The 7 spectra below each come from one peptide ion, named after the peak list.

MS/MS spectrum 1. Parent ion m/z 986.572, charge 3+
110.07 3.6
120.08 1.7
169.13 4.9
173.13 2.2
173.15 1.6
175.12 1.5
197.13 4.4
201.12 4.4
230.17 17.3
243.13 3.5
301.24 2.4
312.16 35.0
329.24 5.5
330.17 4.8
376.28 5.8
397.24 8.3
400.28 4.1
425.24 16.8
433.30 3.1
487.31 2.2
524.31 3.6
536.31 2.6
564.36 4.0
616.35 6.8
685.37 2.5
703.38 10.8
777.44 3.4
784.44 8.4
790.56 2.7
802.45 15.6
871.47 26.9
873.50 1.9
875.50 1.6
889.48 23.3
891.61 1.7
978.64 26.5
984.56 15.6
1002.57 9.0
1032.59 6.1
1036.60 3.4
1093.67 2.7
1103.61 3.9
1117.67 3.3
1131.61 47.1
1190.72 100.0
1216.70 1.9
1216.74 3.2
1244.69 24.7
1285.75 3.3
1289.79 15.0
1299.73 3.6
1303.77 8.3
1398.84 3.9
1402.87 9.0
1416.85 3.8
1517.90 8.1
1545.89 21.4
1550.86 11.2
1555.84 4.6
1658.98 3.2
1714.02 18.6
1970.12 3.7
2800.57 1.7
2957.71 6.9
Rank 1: [+229.1629]-GK[+229.1629]VASESVSLELPVDIVPDSTK[+229.1629]
Certainty: fairly confident
Modifications: a TMT 6/10/11-plex tag on the N-terminus, a TMT 6/10/11-plex tag on K2 and a TMT 6/10/11-plex tag on K22
Elemental formula: C123[13C]12H228N27[15N]3O42
Calculated monoisotopic mass: 2956.6941 Da
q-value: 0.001
Species: Homo sapiens
Precursor neutral mass: 2956.694 Da
Stretches of unproven order: G1-S7, P13-V14, V17-D19, S20-T21
Assigned peaks:
- 230.17: tag ion
- 376.28: y1
- 564.36: y3
- 875.50: y6
- 1103.61: y8
- 1117.67: b7
- 1216.74: b8
- 1285.75: b9-H2O
- 1299.73: y10
- 1303.77: b9
- 1398.84: b10-H2O
- 1416.85: b10
- 1517.90: a11
- 1545.89: b11
- 1658.98: b12
- 1970.12: b15
- 2957.71: parent

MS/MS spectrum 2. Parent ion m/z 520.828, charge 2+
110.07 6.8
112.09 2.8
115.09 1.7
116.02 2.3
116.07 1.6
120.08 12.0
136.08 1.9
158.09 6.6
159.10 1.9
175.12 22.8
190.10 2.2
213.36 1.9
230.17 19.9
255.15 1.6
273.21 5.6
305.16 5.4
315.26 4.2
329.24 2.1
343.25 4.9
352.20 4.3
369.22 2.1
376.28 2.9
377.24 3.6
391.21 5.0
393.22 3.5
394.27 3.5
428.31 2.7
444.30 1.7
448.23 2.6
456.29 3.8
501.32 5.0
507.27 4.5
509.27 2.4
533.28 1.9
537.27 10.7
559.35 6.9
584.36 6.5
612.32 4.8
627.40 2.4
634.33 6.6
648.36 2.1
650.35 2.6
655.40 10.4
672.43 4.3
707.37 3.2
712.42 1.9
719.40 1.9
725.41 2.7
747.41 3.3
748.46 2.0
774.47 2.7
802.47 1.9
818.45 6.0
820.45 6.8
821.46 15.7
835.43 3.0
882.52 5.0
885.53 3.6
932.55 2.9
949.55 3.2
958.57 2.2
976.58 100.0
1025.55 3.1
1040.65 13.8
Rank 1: [+229.1629]-VVMLPPR
Certainty: fairly confident
Modifications: a TMT 6/10/11-plex tag on the N-terminus
Elemental formula: C45[13C]4H86N11[15N]O10S
Calculated monoisotopic mass: 1039.6415 Da
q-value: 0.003
Species: Homo sapiens
Precursor neutral mass: 1039.641 Da
Stretches of unproven order: none
Assigned peaks:
- 112.09: Imm-R-NH3
- 158.09: y1-NH3
- 175.12: y1
- 230.17: tag ion
- 255.15: y2-NH3
- 329.24: b1
- 352.20: y3-NH3
- 369.22: y3
- 428.31: b2
- 559.35: b3
- 672.43: b4
- 712.42: y6
- 1040.65: parent

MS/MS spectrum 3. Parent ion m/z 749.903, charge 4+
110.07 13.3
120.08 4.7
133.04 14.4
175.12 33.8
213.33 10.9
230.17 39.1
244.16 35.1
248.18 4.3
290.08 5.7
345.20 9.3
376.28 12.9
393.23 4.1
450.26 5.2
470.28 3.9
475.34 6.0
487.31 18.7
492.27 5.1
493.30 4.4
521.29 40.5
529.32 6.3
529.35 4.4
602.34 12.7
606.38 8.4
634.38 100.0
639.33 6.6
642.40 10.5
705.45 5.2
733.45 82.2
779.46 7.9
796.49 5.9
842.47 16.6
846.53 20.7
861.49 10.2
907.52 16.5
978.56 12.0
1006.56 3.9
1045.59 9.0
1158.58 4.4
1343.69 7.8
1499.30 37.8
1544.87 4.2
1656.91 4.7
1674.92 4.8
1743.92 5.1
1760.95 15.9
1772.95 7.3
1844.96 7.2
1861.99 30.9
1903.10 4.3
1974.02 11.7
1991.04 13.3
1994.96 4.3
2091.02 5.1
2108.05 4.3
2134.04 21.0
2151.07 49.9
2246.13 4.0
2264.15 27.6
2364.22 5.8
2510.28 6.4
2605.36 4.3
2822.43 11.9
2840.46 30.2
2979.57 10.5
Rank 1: [+229.1629]-YGALVIC[+57.0215]ETSEQK[+229.1629]TNLEDVGRR
Certainty: confident
Modifications: a TMT 6/10/11-plex tag on the N-terminus, carbamidomethylation on C7 and a TMT 6/10/11-plex tag on K13
Elemental formula: C122[13C]8H216N34[15N]2O42S
Calculated monoisotopic mass: 2995.5803 Da
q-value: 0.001
Species: Homo sapiens
Precursor neutral mass: 2995.583 Da
Stretches of unproven order: S10-E11, Q12-E17, V19-R21
Assigned peaks:
- 133.04: Imm-C(cam)
- 175.12: y1
- 230.17: tag ion
- 244.16: y4 2+
- 290.08: internal C[+57.0215]E
- 393.23: b1
- 450.26: b2
- 470.28: y4-NH3
- 487.31: y4
- 493.30: a3
- 521.29: b3
- 602.34: y5
- 606.38: a4
- 634.38: b4
- 705.45: a5
- 733.45: b5
- 846.53: b6
- 1006.56: b7
- 1544.87: y11
- 1743.92: y13-NH3
- 1760.95: y13
- 1844.96: y14-NH3
- 1861.99: y14
- 1974.02: y15-NH3
- 1991.04: y15
- 2134.04: y16-NH3
- 2151.07: y16
- 2246.13: y17-H2O
- 2264.15: y17
- 2510.28: b18

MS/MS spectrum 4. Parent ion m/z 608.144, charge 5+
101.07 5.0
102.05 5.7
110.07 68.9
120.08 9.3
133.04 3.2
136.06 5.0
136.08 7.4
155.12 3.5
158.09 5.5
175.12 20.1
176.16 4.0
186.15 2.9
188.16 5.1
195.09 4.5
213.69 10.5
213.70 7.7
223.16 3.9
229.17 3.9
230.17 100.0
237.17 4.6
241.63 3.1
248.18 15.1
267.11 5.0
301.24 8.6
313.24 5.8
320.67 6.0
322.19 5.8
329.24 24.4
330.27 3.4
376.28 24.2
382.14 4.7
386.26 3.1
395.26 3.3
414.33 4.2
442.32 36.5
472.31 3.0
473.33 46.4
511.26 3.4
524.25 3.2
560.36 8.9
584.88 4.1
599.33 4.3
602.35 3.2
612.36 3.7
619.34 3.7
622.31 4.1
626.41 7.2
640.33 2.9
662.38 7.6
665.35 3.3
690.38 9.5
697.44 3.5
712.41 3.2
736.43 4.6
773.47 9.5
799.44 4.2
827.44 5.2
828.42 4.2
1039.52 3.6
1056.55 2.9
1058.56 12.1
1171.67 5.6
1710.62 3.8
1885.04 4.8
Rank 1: [+229.1629]-VIPSANK[+229.1629]SSEQGLDEHINVSPK[+229.1629]
Certainty: confident
Modifications: a TMT 6/10/11-plex tag on the N-terminus, a TMT 6/10/11-plex tag on K7 and a TMT 6/10/11-plex tag on K22
Elemental formula: C124[13C]12H225N32[15N]3O42
Calculated monoisotopic mass: 3035.6860 Da
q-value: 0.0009
Species: Homo sapiens
Precursor neutral mass: 3035.684 Da
Stretches of unproven order: P3-S4, N6-K7, S8-E10, Q11-D14, E15-I17, N18-V19
Assigned peaks:
- 101.07: Imm-Q
- 102.05: Imm-E
- 110.07: Imm-H
- 230.17: tag ion
- 237.17: y2 2+
- 267.11: internal EH
- 301.24: a1
- 329.24: b1
- 376.28: y1
- 382.14: internal DEH
- 414.33: a2
- 442.32: b2
- 472.31: internal NK[+229.1629]
- 473.33: y2
- 560.36: y3
- 584.88: b7 2+
- 626.41: b4
- 697.44: b5
- 736.43: b10 2+
- 773.47: y5
- 1885.04: b14

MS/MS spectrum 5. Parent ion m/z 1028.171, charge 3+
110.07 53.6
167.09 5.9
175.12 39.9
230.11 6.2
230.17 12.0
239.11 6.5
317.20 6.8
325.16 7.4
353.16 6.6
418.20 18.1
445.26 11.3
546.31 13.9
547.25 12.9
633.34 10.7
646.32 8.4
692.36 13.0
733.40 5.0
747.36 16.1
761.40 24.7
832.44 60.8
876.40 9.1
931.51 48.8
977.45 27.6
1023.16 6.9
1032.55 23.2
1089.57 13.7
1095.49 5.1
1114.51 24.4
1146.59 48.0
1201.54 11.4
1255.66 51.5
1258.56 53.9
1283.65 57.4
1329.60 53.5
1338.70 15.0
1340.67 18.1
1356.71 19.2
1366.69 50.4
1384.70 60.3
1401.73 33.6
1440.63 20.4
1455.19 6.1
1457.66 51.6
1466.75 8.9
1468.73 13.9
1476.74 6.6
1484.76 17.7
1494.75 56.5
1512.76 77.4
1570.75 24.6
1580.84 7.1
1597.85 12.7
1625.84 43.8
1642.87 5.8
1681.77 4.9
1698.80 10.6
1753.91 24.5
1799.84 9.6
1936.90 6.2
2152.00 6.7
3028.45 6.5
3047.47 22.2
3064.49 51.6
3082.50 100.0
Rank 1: [+229.1629]-SQTSQAVTGGHTQIQAGSHTETVEQDR
Certainty: confident
Modifications: a TMT 6/10/11-plex tag on the N-terminus
Elemental formula: C122[13C]4H205N40[15N]O49
Calculated monoisotopic mass: 3081.4914 Da
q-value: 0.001
Species: Homo sapiens
Precursor neutral mass: 3081.491 Da
Stretches of unproven order: Q25-D26
Assigned peaks:
- 110.07: Imm-H
- 175.12: y1
- 230.11: internal QT
- 230.17: tag ion
- 239.11: internal HT
- 317.20: b1
- 353.16: internal TGGH
- 418.20: y3
- 445.26: b2
- 546.31: b3
- 547.25: y4
- 633.34: b4
- 646.32: y5
- 733.40: a5
- 747.36: y6
- 761.40: b5
- 832.44: b6
- 876.40: y7
- 931.51: b7
- 977.45: y8
- 1032.55: b8
- 1089.57: b9
- 1114.51: y9
- 1146.59: b10
- 1201.54: y10
- 1255.66: a11
- 1258.56: y11
- 1283.65: b11
- 1329.60: y12
- 1356.71: a12
- 1366.69: b12-H2O
- 1384.70: b12
- 1440.63: y13-NH3
- 1457.66: y13
- 1484.76: a13
- 1494.75: b13-H2O
- 1512.76: b13
- 1570.75: y14
- 1597.85: a14
- 1625.84: b14
- 1681.77: y15-NH3
- 1698.80: y15
- 1753.91: b15
- 1799.84: y16
- 1936.90: y17
- 2152.00: y20
- 3082.50: parent

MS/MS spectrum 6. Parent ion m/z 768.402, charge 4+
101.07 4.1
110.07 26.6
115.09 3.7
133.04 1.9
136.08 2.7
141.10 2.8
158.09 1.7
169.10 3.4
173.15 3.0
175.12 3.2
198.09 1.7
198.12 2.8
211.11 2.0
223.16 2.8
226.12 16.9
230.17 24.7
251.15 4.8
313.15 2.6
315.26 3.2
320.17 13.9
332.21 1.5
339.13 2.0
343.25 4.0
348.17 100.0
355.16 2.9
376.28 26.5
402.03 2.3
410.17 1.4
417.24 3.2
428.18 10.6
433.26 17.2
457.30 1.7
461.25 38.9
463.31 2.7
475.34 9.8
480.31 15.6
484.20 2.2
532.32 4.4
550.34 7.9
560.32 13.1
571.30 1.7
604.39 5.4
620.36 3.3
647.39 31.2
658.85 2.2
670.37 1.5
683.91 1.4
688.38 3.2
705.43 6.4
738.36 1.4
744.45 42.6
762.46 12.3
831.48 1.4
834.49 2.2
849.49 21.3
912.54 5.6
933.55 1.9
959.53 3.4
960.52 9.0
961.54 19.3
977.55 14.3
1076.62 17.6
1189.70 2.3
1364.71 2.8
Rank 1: [+229.1629]-IHPQQQPQEESSPQSDIPAPPSSK[+229.1629]
Certainty: fairly confident
Modifications: a TMT 6/10/11-plex tag on the N-terminus and a TMT 6/10/11-plex tag on K24
Elemental formula: C127[13C]8H214N34[15N]2O45
Calculated monoisotopic mass: 3069.5773 Da
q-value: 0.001
Species: Homo sapiens
Precursor neutral mass: 3069.579 Da
Stretches of unproven order: P3-Q4, P7-I17, P18-A19
Assigned peaks:
- 101.07: Imm-Q
- 110.07: Imm-H
- 223.16: y2-H2O 2+
- 230.17: tag ion
- 313.15: internal SPQ
- 315.26: a1
- 343.25: b1
- 355.16: internal PQE
- 376.28: y1
- 417.24: b5 2+
- 428.18: internal PQSD
- 463.31: y2
- 480.31: b2
- 484.20: internal PQEE
- 532.32: y3-H2O
- 550.34: y3
- 647.39: y4
- 705.43: b4
- 744.45: y5
- 912.54: y7
- 933.55: a6
- 961.54: b6

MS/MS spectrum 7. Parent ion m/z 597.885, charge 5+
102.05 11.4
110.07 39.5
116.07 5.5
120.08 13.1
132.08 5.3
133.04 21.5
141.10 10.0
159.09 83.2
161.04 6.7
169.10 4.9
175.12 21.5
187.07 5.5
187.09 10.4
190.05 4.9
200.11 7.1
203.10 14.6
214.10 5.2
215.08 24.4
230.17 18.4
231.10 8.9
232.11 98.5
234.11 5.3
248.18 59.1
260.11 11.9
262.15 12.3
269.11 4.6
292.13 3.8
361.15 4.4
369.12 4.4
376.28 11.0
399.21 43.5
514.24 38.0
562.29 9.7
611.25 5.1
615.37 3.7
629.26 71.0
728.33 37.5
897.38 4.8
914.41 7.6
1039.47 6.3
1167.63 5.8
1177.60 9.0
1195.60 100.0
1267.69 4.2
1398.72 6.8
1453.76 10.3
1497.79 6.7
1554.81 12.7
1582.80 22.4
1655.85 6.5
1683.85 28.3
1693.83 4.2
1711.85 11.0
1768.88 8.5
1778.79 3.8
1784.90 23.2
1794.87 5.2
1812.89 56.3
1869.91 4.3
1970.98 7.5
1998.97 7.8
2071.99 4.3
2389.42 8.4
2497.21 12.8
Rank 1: [+229.1629]-C[+57.0215]VTEGQGDRQPTVVGEEWVDDHSR
Certainty: fairly confident
Modifications: a TMT 6/10/11-plex tag on the N-terminus and carbamidomethylation on C1
Elemental formula: C121[13C]4H194N37[15N]O45S
Calculated monoisotopic mass: 2984.3886 Da
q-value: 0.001
Species: Homo sapiens
Precursor neutral mass: 2984.389 Da
Stretches of unproven order: C1-E17
Assigned peaks:
- 102.05: Imm-E
- 110.07: Imm-H
- 133.04: Imm-C(cam)
- 159.09: Imm-W
- 175.12: y1
- 200.11: y3 2+
- 230.17: tag ion
- 262.15: y2
- 399.21: y3
- 514.24: y4
- 611.25: y5-H2O
- 629.26: y5
- 728.33: y6
- 897.38: y7-NH3
- 914.41: y7
- 2071.99: b17

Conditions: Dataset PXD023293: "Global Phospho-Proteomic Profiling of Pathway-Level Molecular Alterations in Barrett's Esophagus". Sample organism: Homo sapiens. Proteins were subjected to digestion with trypsin. Mass spectrometer used: Q Exactive HF-X. Where isotope peaks gave a fragment's charge, it was converted to its singly charged m/z.